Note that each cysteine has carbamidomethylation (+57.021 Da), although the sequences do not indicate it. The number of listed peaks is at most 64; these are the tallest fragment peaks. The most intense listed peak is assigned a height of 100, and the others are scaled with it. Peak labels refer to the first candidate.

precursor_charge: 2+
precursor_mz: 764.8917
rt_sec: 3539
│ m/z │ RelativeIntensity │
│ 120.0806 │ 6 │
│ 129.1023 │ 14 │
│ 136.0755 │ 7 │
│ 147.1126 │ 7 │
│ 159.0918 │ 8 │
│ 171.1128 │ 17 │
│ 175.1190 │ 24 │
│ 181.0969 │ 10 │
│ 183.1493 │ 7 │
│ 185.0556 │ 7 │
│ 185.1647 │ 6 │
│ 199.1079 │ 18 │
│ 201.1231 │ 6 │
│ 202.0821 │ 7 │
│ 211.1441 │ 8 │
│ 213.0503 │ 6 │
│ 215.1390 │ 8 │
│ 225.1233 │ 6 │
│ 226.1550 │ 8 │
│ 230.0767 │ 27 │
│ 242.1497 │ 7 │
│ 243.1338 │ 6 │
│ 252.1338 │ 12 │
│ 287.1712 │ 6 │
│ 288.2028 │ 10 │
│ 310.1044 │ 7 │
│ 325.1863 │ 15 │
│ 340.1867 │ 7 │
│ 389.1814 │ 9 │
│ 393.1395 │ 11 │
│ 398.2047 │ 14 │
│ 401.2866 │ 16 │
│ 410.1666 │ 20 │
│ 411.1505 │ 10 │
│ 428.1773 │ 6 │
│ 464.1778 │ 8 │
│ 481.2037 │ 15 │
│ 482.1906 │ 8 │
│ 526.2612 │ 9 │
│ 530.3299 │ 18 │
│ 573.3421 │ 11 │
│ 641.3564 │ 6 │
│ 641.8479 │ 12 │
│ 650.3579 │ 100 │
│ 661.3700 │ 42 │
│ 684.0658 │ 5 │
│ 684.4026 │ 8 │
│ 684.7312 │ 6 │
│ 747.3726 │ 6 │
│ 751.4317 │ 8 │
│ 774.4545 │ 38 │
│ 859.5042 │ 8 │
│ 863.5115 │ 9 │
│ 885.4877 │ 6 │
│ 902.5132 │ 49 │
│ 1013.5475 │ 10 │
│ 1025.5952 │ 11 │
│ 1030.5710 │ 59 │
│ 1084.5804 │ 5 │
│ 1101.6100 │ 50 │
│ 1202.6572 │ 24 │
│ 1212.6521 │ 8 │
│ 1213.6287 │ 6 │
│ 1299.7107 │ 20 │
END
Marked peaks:
175.12: y1
288.20: y2
401.29: y3
530.33: y4
661.37: y5
774.45: y6
902.51: y7
1030.57: y8
1101.61: y9
1202.66: y10
1299.71: y11
650.36: y11(2+)
230.08: b2
428.18: b4
885.49: y7-17
1013.55: y8-17
1084.58: y9-17
641.36: y11-18(2+)
641.85: y11-17(2+)
213.05: b2-17
310.10: b3-17
410.17: b4-18
411.15: b4-17
481.20: b5-18
482.19: b5-17
202.08: a2
171.11: PT-28 internal
181.10: PT-18 internal
199.11: PT internal
215.14: Q[Deamidated]L-28 internal
242.15: QI internal
243.13: Q[Deamidated]L internal
398.20: PTAQ internal
526.26: PTAQQ internal
Assignment: DNPTAQQIMQ[Deamidated]LLR (0.99)
PTMs: deamidation on Q10 | Chemical formula: C64H109N19O22S | Calculated mass: 1527.7715 Da | Precursor mass error: -1.8 ppm | Backbone bonds with an ion: 11 of 12 | Measured neutral mass: 1527.769 Da

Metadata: The biological source of the sample is Homo sapiens. The digesting enzyme was trypsin. Fragmentation was carried out by HCD.